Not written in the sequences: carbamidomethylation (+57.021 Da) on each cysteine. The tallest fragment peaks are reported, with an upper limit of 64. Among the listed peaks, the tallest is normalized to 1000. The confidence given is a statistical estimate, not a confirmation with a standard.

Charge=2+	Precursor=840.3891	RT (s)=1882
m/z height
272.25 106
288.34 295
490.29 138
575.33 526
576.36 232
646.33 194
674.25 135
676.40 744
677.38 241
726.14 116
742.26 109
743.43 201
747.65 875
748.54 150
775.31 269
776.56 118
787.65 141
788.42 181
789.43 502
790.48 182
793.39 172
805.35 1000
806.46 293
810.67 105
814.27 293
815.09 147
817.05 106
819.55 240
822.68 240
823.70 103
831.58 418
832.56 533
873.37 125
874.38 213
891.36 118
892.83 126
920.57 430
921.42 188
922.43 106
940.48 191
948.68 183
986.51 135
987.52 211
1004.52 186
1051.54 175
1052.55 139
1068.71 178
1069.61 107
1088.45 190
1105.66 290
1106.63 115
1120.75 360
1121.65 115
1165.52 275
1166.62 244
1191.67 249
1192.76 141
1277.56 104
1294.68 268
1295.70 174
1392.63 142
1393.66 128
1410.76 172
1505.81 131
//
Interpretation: GAGSLENMMLTGDDIR (confidence 0.99)
PTMs: none
Monoisotopic mass: 1678.7655 Da
Share of listed intensity explained: 48%
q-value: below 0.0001
Order not shown by the fragments: G1-L5, G12-D13
Explained peaks: 288.34 is y2+ | 575.33 is y5+ | 576.36 is y5+ isotope | 676.40 is y6+ | 677.38 is y6+ isotope | 743.43 is b8-NH3+ | 789.43 is y7+ | 790.48 is y7+ isotope | 831.58 is precursor-H2O++ | 873.37 is b9-H2O+ | 874.38 is b9-NH3+ | 891.36 is b9+ | 920.57 is y8+ | 921.42 is y8+ isotope | 986.51 is b10-H2O+ | 987.52 is b10-NH3+ | 1004.52 is b10+ | 1051.54 is y9+ | 1052.55 is y9+ isotope | 1105.66 is b11+ | 1106.63 is b11+ isotope | 1165.52 is y10+ | 1166.62 is y10+ isotope | 1277.56 is b13+ | 1294.68 is y11+ | 1295.70 is y11+ isotope | 1392.63 is b14+ | 1393.66 is b14+ isotope | 1505.81 is b15+

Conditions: Sample origin: Eubacterium limosum. Recorded for this sample: strain: ATCC 8486; material: cells; medium: defined medium with 50 mM proline betaine; treatment: growth substrate proline betaine. Proteins were cut into peptides with trypsin. Acquisition instrument: Orbitrap Fusion. Fragment m/z values are accurate only to about 0.5.